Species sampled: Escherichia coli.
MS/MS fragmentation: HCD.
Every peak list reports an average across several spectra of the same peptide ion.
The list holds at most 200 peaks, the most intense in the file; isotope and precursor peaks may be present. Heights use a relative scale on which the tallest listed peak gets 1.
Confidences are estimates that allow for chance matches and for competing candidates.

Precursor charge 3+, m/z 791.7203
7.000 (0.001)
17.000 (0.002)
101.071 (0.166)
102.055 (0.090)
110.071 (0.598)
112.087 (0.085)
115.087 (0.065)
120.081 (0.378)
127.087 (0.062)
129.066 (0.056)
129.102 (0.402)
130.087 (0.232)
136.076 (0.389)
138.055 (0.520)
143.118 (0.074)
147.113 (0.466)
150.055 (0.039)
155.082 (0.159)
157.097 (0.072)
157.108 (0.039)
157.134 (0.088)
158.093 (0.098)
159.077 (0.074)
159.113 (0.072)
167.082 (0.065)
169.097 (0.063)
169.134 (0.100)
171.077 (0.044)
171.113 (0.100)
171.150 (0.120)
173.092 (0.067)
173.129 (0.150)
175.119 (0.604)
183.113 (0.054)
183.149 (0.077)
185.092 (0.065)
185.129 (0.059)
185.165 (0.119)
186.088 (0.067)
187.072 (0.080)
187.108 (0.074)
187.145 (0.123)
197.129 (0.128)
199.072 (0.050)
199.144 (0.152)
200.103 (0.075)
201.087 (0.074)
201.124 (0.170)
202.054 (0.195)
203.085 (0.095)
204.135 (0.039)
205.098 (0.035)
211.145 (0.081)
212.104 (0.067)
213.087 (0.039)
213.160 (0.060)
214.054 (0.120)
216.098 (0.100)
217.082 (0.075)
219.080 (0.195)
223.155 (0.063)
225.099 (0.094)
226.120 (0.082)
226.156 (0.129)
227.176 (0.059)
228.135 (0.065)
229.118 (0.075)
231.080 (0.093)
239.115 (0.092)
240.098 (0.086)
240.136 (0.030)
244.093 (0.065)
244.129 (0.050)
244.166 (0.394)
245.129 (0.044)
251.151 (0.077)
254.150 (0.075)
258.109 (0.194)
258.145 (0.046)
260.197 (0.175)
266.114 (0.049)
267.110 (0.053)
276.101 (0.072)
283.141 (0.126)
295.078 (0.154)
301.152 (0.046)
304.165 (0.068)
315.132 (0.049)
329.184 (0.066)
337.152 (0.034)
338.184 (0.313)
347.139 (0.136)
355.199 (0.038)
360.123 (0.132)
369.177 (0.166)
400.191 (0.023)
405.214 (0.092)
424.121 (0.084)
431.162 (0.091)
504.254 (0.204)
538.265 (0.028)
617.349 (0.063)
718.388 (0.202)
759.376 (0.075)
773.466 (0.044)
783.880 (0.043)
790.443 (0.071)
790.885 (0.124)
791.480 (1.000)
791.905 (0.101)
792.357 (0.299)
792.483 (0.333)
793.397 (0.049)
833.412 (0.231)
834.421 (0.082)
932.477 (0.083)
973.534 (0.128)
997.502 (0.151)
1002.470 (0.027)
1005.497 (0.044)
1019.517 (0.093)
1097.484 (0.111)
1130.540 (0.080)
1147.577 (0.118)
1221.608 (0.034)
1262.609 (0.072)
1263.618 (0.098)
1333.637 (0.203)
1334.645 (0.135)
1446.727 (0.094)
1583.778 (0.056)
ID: AM[+15.9949]QATGITHLADQSVDTLSGGQR
Confidence: very strong
Alternatives: none close
Mods: oxidation on M2 | Elemental formula: C96H161N31O37S | Calculated monoisotopic mass: 2372.1390 Da | Protein's organism: Escherichia coli | Order taken from the database: A1-M2, A4-T8, T17-L18, S19-Q22
Ions assigned:
101.071 imm Q
110.071 imm H
112.087 imm R-NH3
155.082 b_2-CH4SO
157.108 y_1-H2O
158.093 y_1-NH3
175.119 y_1
219.080 b_2
240.136 int LSG-H2O
258.145 int LSG
283.141 b_3-CH4SO
301.152 int QAT
315.132 int ADQ
347.139 b_3
400.191 y_4-NH3
504.254 y_5
718.388 y_7
783.880 y_15-NH3(2+)
833.412 y_8
834.421 y_8 13C
932.477 y_9
1005.497 y_20-NH3(2+)
1019.517 y_10
1130.540 y_11-NH3
1147.577 y_11
1262.609 y_12
1263.618 y_12 13C
1333.637 y_13
1334.645 y_13 13C
1446.727 y_14
1583.778 y_15